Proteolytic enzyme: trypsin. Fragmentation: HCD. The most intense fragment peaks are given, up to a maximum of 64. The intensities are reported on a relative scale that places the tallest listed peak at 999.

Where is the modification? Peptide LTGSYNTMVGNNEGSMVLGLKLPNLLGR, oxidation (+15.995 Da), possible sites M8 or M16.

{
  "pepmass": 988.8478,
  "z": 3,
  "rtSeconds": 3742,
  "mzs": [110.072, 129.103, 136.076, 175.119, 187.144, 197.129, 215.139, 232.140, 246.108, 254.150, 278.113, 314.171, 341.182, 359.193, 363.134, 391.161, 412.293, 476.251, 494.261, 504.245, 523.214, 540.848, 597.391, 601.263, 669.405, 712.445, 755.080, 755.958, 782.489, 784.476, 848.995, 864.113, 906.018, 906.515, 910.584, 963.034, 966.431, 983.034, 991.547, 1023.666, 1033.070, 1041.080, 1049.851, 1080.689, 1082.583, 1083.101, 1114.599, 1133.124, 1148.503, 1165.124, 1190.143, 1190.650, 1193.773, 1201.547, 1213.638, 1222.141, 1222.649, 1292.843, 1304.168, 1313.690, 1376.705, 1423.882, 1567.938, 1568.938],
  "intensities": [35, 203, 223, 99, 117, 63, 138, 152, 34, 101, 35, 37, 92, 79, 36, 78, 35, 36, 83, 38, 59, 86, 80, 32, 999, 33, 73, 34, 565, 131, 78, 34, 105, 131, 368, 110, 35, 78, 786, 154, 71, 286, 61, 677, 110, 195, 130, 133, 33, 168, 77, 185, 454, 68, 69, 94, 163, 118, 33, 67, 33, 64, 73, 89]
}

The modification is assigned to M8: LTGSYNTM[Oxidation]VGNNEGSMVLGLKLPNLLGR. Ion(s) y15(2+) at 784.476, y19(2+) at 991.547 and y20(2+) at 1041.080: match for M8, no match for M16.

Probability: 0.99
Peak annotations:
imm(Y)	136.076
y1	175.119
a2	187.144
b2-H2O	197.129
b2	215.139
y2	232.140
int. TGS	246.108
b3-H2O	254.150
int. YN	278.113
b4-H2O	341.182
b4	359.193
int. NTM[Oxidation]	363.134
int. LGLK	412.293
b5-H2O	504.245
y10(2+)	540.848
y11(2+)	597.391
y6	669.405
y13(2+)	712.445
y14(2+)	755.958
y7	782.489
y15(2+)	784.476
y16(2+)	848.995
y17(2+)	906.018
y17(2+) iso1	906.515
y8	910.584
y18(2+)	963.034
b9-NH3	966.431
y19-NH3(2+)	983.034
y19(2+)	991.547
y9	1023.666
y20(2+)	1041.080
y10	1080.689
y21(2+)	1114.599
y22-CH4SO(2+)	1133.124
y22(2+)	1165.124
y23-CH4SO(2+)	1190.143
y23-CH4SO(2+) iso1	1190.650
y11	1193.773
y23-NH3(2+)	1213.638
y23(2+)	1222.141
y23(2+) iso1	1222.649
y12	1292.843
y13	1423.882
y15	1567.938
y15 iso1	1568.938